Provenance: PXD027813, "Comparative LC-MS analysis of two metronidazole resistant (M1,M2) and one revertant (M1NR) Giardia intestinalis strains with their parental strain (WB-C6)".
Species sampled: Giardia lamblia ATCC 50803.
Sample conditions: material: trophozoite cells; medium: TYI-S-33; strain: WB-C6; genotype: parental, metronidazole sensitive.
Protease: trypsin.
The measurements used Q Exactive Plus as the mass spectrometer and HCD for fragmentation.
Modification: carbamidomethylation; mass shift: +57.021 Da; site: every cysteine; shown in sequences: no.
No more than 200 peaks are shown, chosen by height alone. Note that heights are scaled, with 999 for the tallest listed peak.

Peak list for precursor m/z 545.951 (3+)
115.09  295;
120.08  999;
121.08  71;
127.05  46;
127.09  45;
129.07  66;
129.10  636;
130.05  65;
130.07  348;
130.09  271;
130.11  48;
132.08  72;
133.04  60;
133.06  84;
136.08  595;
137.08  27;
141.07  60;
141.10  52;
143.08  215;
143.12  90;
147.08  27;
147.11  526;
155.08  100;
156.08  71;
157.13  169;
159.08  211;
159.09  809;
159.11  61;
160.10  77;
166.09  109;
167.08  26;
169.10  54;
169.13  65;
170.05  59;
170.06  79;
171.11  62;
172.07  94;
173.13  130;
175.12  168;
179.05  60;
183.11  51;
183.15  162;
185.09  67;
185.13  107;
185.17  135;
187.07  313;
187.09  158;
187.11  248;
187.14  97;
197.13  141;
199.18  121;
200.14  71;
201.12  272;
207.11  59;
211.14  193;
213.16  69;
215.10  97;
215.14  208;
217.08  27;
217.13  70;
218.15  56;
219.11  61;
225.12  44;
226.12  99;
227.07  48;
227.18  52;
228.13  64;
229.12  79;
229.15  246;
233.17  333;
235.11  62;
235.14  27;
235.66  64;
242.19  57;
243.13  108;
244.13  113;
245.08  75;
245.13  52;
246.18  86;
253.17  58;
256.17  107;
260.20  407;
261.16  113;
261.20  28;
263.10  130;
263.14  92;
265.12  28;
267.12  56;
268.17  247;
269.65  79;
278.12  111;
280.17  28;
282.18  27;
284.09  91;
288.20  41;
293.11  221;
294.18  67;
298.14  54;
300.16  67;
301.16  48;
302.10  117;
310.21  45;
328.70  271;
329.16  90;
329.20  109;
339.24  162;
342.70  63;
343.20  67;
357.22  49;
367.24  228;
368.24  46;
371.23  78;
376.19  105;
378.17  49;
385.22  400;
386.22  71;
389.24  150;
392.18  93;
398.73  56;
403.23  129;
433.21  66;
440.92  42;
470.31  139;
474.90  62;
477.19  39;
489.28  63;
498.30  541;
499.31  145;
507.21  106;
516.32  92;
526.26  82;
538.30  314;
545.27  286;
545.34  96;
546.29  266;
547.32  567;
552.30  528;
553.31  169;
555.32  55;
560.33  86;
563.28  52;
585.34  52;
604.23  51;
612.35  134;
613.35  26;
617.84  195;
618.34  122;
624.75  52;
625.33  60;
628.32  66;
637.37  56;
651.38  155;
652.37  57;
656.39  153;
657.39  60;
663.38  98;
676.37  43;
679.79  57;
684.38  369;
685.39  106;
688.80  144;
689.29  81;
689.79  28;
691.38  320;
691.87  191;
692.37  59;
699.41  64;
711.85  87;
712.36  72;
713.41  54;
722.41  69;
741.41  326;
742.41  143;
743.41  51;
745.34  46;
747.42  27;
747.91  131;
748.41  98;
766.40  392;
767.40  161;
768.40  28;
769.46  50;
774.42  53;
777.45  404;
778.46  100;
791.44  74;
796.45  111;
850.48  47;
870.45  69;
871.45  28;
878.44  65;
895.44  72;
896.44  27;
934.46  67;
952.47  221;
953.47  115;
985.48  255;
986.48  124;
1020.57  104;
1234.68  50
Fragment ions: 147.11 = y1 | 260.20 = y2 | 389.24 = y3 | 552.30 = y4 | 651.38 = y5 | 766.40 = y6 | 895.44 = y7 | 952.47 = y8 | 385.22 = b3 | 498.30 = b4 | 684.38 = b5 | 342.70 = b5(2+) | 741.41 = b6 | 870.45 = b7 | 985.48 = b8 | 129.10 = y1-18 | 130.09 = y1-17 | 242.19 = y2-18 | 371.23 = y3-18 | 934.46 = y8-18 | 253.17 = b2-17 | 127.09 = b2-17(2+) | 470.31 = a4 | 656.39 = a5 | 713.41 = a6 | 284.09 = internal-GED-18 | 302.10 = internal-GED | 378.17 = internal-DVY | 392.18 = internal-VYE | 507.21 = internal-EDVY | 136.08 = immonium Y | 159.09 = immonium W | 137.08 = immonium Y isotope | 160.10 = immonium W isotope | 261.20 = y2 isotope | 386.22 = b3 isotope | 499.31 = b4 isotope | 553.31 = y4 isotope | 685.39 = b5 isotope | 742.41 = b6 isotope | 743.41 = b6 2nd isotope | 767.40 = y6 isotope | 768.40 = y6 2nd isotope | 871.45 = b7 isotope | 953.47 = y8 isotope | 986.48 = b8 isotope
What it could be:
  IRDIWGEDVYEIK	confident
Formula: C75H114N18O23; Calculated monoisotopic mass: 1634.8304 Da; Bonds covered: 10 of 12; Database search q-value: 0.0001; Taxon: Giardia intestinalis; Residues whose order the peaks leave open: I1-D3